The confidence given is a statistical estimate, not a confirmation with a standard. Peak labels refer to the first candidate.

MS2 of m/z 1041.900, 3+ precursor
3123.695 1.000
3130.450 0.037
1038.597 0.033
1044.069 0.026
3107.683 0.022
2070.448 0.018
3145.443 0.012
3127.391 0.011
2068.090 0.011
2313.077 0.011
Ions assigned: 1038.597 = y9; 2068.090 = b18-H2O; 3123.695 = prec
Rank 1: KLNNLTFLYLDHNALESVPLNLPESLR (60%)

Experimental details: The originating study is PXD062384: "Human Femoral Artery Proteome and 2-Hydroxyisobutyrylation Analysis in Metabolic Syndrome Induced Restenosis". The material is from Homo sapiens. Protease: trypsin. Which instrument? timsTOF Pro. These are deconvoluted peaks, so an ion of higher charge, the precursor included, can appear at its 1+ m/z.